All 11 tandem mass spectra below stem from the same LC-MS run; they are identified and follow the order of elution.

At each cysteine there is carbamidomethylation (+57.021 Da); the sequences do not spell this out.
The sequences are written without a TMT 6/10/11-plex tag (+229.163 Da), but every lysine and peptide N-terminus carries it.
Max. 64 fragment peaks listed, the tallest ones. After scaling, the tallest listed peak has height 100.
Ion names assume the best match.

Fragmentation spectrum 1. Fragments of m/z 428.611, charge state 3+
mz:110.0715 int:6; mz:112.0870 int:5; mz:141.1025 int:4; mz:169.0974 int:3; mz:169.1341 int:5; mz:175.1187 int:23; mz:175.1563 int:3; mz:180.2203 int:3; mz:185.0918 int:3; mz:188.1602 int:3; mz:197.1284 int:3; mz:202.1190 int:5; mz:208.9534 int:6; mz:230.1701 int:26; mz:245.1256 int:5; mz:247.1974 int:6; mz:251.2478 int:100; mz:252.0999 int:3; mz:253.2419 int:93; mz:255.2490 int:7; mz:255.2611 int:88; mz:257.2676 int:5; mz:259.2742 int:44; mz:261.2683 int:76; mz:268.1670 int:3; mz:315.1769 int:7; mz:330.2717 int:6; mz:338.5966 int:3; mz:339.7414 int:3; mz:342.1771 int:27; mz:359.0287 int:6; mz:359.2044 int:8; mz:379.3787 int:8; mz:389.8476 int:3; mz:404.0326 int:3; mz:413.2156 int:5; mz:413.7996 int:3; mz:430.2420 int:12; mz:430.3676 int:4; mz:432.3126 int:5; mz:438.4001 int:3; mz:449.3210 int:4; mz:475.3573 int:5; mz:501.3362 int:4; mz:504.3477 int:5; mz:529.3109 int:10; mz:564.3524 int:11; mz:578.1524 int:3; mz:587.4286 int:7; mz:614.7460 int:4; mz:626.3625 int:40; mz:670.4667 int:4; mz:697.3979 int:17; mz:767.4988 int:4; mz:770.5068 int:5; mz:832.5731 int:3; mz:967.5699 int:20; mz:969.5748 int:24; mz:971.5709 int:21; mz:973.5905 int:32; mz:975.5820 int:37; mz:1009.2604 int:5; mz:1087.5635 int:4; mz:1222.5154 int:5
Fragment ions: {"y1+ +R": 175.12, "y3+ +PS": 359.20, "y4+ +A": 430.24, "y5+ +V": 529.31, "y6+ +P": 626.36, "y7+ +A": 697.40, "b1+ +K": 587.43, "y2-NH3+": 245.13, "y3-NH3+": 342.18, "y4-NH3+": 413.22, "Imm-R-NH3": 112.09, "tag ion": 230.17}
Peptide: KAPVAPSR (confidence 99%)
PTMs: only the fixed ones; Backbone bonds with an ion: 6 of 7; Protein's organism: Mytilus galloprovincialis; Measured neutral mass: 1282.811 Da; Residues whose order the peaks leave open: P6-S7

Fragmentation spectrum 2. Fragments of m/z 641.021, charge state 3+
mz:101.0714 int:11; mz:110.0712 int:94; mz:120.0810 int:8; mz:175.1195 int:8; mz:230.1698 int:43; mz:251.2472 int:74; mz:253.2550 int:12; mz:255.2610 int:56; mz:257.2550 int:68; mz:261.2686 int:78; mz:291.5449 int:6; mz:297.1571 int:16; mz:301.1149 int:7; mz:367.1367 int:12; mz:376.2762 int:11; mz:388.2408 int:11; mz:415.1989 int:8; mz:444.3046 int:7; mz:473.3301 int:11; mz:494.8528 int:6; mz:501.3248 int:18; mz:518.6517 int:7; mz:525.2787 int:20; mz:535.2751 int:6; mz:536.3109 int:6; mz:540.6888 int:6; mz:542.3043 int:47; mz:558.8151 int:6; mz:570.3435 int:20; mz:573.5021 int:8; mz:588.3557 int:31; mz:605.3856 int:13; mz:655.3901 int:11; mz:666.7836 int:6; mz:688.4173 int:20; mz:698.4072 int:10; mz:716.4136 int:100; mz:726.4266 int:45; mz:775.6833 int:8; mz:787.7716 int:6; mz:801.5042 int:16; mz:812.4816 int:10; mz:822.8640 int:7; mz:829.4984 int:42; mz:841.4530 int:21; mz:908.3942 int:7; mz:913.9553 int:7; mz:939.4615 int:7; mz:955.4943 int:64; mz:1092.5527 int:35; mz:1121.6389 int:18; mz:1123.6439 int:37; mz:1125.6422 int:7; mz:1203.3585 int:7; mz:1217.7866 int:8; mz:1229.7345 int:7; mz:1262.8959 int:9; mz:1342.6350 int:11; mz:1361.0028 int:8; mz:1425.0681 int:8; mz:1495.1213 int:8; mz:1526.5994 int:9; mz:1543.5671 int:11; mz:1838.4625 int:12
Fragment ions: {"y1+ +R": 175.12, "y5+": 542.30, "y6+ +L": 655.39, "y7+ +A": 726.43, "y8+ +D": 841.45, "y9+ +N": 955.49, "y10+ +H": 1092.55, "b2+ +GT": 388.24, "b3+ +L": 501.32, "b4+ +S": 588.36, "b5+ +Q": 716.41, "b6+ +I": 829.50, "y5-NH3+": 525.28, "b4-H2O+": 570.34, "b5-H2O+": 698.41, "a3+": 473.33, "a5+": 688.42, "a6+": 801.50, "int PAQ": 297.16, "int NDA": 301.11, "int HND": 367.14, "Imm-Q": 101.07, "Imm-H": 110.07, "tag ion": 230.17}
Peptide: GTLSQIHNDALPAQAR (confidence 99%)
PTMs: only the fixed ones; Backbone bonds with an ion: 11 of 15; Protein's organism: Mytilus galloprovincialis; Measured neutral mass: 1920.041 Da; Residues whose order the peaks leave open: G1-T2, P12-A15

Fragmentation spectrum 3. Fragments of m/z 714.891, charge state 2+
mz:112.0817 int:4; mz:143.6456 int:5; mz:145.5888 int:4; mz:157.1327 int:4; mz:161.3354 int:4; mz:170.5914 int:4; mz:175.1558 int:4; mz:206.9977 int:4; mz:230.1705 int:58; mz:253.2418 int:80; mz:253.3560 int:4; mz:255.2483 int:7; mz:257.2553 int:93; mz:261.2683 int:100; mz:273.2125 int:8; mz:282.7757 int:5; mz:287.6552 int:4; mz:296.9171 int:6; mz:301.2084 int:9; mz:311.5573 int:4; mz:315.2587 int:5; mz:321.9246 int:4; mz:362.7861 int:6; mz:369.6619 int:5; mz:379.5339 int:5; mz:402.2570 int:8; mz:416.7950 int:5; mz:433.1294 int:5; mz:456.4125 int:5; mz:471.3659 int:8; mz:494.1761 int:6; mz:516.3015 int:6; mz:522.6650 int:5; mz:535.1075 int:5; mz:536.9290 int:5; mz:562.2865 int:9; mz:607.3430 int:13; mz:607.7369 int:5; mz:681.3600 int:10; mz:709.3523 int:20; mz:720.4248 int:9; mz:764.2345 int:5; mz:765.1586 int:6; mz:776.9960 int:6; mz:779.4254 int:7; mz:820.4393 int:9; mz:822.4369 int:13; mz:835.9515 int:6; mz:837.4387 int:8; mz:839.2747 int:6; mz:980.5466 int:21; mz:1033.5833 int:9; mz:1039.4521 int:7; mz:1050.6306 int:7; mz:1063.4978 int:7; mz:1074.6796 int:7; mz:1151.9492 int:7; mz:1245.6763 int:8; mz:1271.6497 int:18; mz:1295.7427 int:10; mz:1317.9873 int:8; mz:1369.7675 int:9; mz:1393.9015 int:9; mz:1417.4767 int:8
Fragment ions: {"y3+ +ACK": 607.34, "y4+ +I": 720.42, "b1+ +A": 301.21, "b2+ +T": 402.26, "b3+ +C": 562.29, "b4+ +F": 709.35, "b5+ +I": 822.44, "a1+": 273.21, "a4+": 681.36, "tag ion": 230.17}
Peptide: ATCFIACK (confidence 90%)
PTMs: only the fixed ones; Backbone bonds with an ion: 5 of 7; Protein's organism: Mytilus galloprovincialis; Measured neutral mass: 1427.767 Da; Residues whose order the peaks leave open: A6-K8

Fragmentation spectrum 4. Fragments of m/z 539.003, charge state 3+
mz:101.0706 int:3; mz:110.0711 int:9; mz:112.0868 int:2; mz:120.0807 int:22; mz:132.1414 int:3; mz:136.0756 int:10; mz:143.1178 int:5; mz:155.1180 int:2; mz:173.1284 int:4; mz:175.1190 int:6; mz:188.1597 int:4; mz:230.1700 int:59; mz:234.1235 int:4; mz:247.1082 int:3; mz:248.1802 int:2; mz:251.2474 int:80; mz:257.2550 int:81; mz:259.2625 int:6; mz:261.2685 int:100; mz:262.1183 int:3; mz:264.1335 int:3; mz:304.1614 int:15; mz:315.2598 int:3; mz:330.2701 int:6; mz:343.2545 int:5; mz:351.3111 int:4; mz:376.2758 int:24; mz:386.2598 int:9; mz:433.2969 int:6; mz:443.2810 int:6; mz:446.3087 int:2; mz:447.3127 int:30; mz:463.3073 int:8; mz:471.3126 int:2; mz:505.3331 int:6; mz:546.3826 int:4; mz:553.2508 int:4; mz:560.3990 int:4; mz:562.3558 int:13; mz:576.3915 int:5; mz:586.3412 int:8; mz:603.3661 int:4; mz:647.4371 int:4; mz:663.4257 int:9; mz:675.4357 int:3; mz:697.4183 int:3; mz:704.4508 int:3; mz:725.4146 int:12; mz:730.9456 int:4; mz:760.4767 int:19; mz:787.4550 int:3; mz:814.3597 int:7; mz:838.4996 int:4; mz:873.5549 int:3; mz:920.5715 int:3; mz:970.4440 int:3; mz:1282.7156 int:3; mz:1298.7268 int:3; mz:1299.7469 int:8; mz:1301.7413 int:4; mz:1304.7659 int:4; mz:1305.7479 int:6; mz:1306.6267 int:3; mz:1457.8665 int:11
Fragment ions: {"y1+ +K": 376.28, "y2+ +S": 463.31, "y3+ +L": 576.39, "y4+ +S": 663.43, "y5+ +P": 760.48, "y6+ +I": 873.55, "b1+ +L": 343.25, "b2+ +Q": 471.31, "b3+ +D": 586.34, "b4-NH3+": 725.41, "b5-NH3+": 838.50, "a1+": 315.26, "Imm-Q": 101.07, "Imm-R-NH3": 112.09, "tag ion": 230.17}
Peptide: LQDRIPSLSK (confidence 90%)
PTMs: only the fixed ones; Backbone bonds with an ion: 9 of 9; Protein's organism: Mytilus galloprovincialis; Measured neutral mass: 1613.987 Da; Residues whose order the peaks leave open: none

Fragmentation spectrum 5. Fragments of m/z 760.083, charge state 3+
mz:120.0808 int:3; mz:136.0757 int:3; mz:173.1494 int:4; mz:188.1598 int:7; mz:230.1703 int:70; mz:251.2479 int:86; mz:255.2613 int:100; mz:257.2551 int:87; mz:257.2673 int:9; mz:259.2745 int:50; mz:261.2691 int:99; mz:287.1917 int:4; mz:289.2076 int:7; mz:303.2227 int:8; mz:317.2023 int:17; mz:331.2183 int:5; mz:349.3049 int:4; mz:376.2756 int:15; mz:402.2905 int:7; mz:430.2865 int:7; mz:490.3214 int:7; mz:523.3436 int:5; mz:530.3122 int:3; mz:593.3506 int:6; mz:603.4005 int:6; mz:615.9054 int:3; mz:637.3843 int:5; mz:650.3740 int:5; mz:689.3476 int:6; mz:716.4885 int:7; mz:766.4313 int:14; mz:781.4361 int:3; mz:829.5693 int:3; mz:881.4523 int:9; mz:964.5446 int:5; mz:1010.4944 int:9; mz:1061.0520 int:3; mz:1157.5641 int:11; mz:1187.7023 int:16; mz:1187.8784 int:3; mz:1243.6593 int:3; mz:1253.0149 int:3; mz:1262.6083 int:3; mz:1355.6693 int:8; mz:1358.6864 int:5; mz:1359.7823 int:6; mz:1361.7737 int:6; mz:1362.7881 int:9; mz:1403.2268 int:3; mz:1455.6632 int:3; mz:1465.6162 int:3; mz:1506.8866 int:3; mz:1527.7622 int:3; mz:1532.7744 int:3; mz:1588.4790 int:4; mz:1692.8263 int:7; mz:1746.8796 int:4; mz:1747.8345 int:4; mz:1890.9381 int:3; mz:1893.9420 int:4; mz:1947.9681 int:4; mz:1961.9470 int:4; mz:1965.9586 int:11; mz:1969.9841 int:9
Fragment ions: {"y1+ +K": 376.28, "y2+ +F": 523.34, "y3+ +N": 637.38, "y4+ +E": 766.43, "y5+ +D": 881.45, "y6+ +E": 1010.49, "y7+ +F": 1157.56, "b1+ +S": 317.20, "b2+ +I": 430.29, "b3+ +Y": 593.35, "b4+ +G": 650.37, "a1+": 289.21, "a2+": 402.29, "Imm-F": 120.08, "Imm-Y": 136.08, "tag ion": 230.17}
Peptide: SIYGNKFEDENFK (confidence 90%)
PTMs: only the fixed ones; Backbone bonds with an ion: 11 of 12; Protein's organism: Mytilus galloprovincialis; Measured neutral mass: 2277.227 Da; Residues whose order the peaks leave open: N5-K6

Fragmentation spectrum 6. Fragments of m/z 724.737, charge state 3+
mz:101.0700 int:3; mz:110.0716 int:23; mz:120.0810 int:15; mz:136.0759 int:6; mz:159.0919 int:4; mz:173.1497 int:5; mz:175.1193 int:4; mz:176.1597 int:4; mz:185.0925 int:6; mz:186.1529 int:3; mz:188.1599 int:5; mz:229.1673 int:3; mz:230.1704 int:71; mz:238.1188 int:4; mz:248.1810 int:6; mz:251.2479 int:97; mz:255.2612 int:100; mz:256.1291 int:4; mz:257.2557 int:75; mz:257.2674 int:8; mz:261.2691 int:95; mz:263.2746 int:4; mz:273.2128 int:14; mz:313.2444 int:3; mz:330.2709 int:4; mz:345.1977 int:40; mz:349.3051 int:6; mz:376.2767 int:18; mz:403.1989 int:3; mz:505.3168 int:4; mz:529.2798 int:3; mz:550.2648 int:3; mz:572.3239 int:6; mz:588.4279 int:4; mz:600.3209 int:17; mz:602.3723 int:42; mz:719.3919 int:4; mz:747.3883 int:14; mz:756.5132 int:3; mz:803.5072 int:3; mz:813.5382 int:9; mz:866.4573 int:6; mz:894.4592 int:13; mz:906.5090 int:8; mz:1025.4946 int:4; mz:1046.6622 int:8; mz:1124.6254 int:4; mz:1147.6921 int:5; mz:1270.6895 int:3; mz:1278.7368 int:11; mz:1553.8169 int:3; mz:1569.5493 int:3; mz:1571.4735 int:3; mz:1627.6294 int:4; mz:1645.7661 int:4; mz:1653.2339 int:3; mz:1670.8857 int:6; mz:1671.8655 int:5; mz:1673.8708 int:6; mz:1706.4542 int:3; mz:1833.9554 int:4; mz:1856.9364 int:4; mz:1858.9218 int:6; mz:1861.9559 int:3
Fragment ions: {"y1+ +K": 376.28, "y2+ +E": 505.32, "y3+ +P": 602.37, "y5+ +SK": 1046.66, "y7+ +MT": 1278.74, "b1+ +D": 345.20, "b3+ +PS": 529.28, "b4+ +A": 600.32, "b5+ +F": 747.39, "b6+ +F": 894.46, "b7+ +M": 1025.49, "b10-NH3+": 1553.82, "a4+": 572.32, "a5+": 719.39, "a6+": 866.46, "int PSA-H2O": 238.12, "int PSA": 256.13, "int PSAF": 403.20, "int PSAFF": 550.26, "Imm-F": 120.08, "tag ion": 230.17}
Peptide: DPSAFFMTSKPEK (confidence 99%)
PTMs: only the fixed ones; Backbone bonds with an ion: 10 of 12; Protein's organism: Mytilus galloprovincialis; Measured neutral mass: 2171.189 Da; Residues whose order the peaks leave open: P2-S3, S9-K10

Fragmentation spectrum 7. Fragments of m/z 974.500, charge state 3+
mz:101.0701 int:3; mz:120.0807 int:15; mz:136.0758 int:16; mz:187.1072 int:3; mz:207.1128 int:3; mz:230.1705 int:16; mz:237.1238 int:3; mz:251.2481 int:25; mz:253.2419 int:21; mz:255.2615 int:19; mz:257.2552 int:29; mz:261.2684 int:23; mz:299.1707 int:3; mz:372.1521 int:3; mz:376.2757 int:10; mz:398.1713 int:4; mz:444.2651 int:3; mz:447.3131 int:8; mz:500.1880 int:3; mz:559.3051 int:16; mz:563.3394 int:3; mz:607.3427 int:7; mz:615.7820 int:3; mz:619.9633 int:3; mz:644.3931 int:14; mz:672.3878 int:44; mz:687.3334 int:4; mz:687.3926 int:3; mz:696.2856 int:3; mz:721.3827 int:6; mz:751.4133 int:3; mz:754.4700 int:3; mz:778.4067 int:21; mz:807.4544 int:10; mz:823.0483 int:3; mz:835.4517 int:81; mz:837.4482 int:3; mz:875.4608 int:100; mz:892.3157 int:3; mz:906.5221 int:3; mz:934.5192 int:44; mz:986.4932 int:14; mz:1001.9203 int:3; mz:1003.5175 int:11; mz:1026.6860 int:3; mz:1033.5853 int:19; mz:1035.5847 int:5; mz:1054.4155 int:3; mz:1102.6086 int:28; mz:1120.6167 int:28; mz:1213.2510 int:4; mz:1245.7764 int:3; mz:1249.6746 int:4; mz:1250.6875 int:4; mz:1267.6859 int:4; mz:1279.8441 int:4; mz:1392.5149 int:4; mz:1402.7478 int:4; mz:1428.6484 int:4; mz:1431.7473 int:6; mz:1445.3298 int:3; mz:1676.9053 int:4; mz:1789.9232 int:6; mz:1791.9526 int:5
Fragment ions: {"y1+ +K": 376.28, "y2+ +A": 447.31, "y3+ +C": 607.34, "y4+ +N": 721.38, "y5+ +G": 778.41, "y6+ +P": 875.46, "y7+ +Q": 1003.52, "b3+ +TNN": 559.31, "b4+ +L": 672.39, "b5+ +Y": 835.45, "b6+ +V": 934.52, "b7+ +V": 1033.59, "b8+ +S": 1120.62, "b9+ +F": 1267.69, "y7-NH3+": 986.49, "y11-NH3++": 687.33, "b9-H2O+": 1249.67, "a4+": 644.39, "a5+": 807.45, "a6+": 906.52, "int VS": 187.11, "int SFY": 398.17, "int PGNCA": 500.19, "Imm-Q": 101.07, "Imm-F": 120.08, "Imm-Y": 136.08, "tag ion": 230.17, "b9-H2O+ iso1": 1250.69}
Peptide: TNNLYVVSFYTSNSVQPGNCAK (confidence 99%)
PTMs: only the fixed ones; Backbone bonds with an ion: 14 of 21; Protein's organism: Mytilus galloprovincialis; Measured neutral mass: 2920.478 Da; Residues whose order the peaks leave open: T1-N3, Y10-V15

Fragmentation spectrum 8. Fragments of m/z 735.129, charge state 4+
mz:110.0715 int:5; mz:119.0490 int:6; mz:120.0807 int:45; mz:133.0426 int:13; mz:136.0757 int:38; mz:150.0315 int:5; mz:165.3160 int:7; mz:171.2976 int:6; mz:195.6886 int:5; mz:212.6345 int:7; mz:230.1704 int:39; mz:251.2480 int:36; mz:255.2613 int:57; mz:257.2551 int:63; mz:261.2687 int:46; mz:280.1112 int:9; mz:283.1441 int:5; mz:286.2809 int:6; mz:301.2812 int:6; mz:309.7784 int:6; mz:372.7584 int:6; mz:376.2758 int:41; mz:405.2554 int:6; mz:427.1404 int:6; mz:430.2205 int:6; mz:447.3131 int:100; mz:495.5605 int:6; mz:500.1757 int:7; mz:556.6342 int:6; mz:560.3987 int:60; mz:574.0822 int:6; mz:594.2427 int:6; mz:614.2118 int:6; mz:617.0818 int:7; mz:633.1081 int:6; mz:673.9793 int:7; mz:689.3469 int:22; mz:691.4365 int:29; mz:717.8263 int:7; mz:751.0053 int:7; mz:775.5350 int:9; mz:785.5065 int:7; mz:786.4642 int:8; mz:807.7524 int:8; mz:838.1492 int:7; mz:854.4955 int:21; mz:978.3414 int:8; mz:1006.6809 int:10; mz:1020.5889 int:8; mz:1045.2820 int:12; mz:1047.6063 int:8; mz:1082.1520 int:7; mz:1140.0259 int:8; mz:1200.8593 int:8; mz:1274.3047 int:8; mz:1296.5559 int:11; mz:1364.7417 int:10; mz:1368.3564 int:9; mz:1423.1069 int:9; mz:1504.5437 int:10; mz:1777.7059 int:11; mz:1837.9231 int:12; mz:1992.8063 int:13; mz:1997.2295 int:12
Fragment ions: {"y1+ +K": 376.28, "y2+ +A": 447.31, "y3+ +L": 560.40, "y4+ +M": 691.44, "y5+ +Y": 854.50, "b4+": 689.35, "Imm-F": 120.08, "Imm-C(cam)": 133.04, "Imm-Y": 136.08, "tag ion": 230.17}
Peptide: ACLDKPSCESVACFYMLAK (confidence 90%)
PTMs: only the fixed ones; Backbone bonds with an ion: 6 of 18; Protein's organism: Mytilus galloprovincialis; Measured neutral mass: 2936.487 Da; Residues whose order the peaks leave open: A1-D4, K5-F14

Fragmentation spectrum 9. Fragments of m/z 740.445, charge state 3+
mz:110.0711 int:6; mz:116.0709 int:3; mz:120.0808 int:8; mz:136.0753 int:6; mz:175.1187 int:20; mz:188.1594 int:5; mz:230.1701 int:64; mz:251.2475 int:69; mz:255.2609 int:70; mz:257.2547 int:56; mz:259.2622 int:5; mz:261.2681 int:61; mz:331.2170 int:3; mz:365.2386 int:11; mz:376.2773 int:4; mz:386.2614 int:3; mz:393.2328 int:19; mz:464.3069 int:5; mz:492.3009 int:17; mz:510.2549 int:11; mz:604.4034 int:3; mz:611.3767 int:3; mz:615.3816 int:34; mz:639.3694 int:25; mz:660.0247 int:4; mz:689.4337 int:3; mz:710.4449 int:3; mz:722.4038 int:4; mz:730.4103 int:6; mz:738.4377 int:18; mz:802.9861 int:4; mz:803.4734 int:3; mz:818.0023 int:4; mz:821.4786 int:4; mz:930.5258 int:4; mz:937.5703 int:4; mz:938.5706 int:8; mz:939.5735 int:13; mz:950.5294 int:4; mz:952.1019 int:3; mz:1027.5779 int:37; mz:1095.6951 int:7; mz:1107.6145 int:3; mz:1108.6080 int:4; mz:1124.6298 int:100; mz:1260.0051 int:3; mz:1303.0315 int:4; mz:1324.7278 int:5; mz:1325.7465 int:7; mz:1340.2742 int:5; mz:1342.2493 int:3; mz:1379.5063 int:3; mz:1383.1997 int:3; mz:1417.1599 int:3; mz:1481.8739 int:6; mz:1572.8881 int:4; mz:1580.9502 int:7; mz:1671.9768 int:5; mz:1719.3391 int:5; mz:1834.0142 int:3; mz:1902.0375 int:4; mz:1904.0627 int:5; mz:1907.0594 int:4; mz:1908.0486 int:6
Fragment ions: {"y1+ +R": 175.12, "y5+": 615.38, "y6+ +D": 730.41, "y8+ +SI": 930.53, "y9+ +P": 1027.58, "y10+ +P": 1124.63, "y11+ +K": 1481.87, "y12+ +V": 1580.95, "b1+ +Y": 393.23, "b2+ +V": 492.30, "b3+ +F": 639.37, "b4+ +V": 738.44, "b5+ +K": 1095.70, "a1+": 365.24, "a2+": 464.31, "a3+": 611.38, "a4+": 710.44, "int PPSID": 510.25, "int FVK": 604.40, "Imm-F": 120.08, "Imm-Y": 136.08, "tag ion": 230.17}
Peptide: YVFVKPPSIDVLVER (confidence 99%)
PTMs: only the fixed ones; Backbone bonds with an ion: 10 of 14; Measured neutral mass: 2218.313 Da; Residues whose order the peaks leave open: S8-I9, V11-E14

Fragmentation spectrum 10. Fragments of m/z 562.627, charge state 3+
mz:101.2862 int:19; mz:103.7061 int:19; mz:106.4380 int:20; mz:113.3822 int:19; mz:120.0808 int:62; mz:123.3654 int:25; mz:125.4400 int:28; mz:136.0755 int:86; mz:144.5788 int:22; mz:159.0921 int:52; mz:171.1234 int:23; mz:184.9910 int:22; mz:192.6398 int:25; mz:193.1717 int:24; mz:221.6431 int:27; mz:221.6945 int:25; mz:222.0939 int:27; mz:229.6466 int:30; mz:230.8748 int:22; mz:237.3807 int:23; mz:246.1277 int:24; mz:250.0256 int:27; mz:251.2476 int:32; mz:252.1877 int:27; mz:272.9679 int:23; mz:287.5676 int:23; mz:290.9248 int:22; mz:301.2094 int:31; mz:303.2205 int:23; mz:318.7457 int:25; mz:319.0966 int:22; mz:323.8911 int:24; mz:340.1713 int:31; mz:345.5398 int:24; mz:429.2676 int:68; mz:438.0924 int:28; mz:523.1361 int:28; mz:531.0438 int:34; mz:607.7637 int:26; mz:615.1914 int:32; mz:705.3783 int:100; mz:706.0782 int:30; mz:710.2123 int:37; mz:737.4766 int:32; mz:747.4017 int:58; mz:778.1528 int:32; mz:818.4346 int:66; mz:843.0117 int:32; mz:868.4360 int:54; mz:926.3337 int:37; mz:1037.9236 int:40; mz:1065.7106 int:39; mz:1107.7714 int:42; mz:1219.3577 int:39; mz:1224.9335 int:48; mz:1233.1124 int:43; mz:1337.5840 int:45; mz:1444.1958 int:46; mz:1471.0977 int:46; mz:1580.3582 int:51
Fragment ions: {"y5+": 747.40, "y6+ +A": 818.43, "b1+ +A": 301.21, "b2+ +Q": 429.27, "b4+ +FE": 705.38, "b5+ +Y": 868.44, "Imm-F": 120.08, "Imm-Y": 136.08, "Imm-W": 159.09}
Peptide: AQFEYAWCLIR (confidence 99%)
PTMs: only the fixed ones; Backbone bonds with an ion: 5 of 10; Protein's organism: Mytilus galloprovincialis; Measured neutral mass: 1684.859 Da; Residues whose order the peaks leave open: F3-E4, W7-R11

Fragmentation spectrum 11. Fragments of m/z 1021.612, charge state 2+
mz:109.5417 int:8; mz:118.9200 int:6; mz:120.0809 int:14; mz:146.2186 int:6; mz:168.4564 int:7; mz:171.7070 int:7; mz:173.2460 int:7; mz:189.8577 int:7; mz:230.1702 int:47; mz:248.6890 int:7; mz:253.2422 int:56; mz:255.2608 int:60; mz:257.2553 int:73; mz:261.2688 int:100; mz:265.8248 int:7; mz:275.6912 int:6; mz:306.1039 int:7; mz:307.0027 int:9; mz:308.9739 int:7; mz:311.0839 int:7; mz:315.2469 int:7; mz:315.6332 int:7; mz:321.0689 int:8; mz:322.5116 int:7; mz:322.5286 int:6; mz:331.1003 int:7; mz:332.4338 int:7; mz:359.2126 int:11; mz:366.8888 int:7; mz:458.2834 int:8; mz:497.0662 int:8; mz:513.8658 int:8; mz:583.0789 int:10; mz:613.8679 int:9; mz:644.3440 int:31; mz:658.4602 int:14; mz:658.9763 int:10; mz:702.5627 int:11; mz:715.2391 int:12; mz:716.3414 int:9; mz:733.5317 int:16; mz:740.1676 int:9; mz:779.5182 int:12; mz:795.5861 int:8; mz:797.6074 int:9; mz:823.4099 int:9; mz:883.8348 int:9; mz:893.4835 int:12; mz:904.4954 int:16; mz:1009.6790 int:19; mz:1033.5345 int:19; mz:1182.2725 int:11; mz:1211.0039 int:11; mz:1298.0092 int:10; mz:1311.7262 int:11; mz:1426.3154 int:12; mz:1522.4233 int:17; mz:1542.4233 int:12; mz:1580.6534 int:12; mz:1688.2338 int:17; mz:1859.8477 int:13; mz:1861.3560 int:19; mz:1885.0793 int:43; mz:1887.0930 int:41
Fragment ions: {"y2+ +KK": 733.53, "y4+ +YL": 1009.68, "b1+ +E": 359.21, "b2+ +V": 458.28, "b4+ +AD": 644.34, "b6+ +FL": 904.50, "b7+ +E": 1033.53, "Imm-F": 120.08, "tag ion": 230.17}
Peptide: EVADFLEYLKK (confidence 90%)
PTMs: only the fixed ones; Backbone bonds with an ion: 6 of 10; Protein's organism: Mytilus galloprovincialis; Measured neutral mass: 2041.209 Da; Residues whose order the peaks leave open: A3-D4, F5-L6, Y8-L9

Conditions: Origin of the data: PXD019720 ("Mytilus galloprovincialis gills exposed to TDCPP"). The sample analysed here came from Mytilus galloprovincialis. Recorded for this sample: run type: fraction series; material: gills; mixed conditions: control, solvent control (acetone) and TDCPP 10 µg/L at 7 and 28 days; extract: high pH reversed-phase peptide fraction; fraction: fraction 7. The protein sample was treated with trypsin for digestion. The instrument used was LTQ Orbitrap Elite.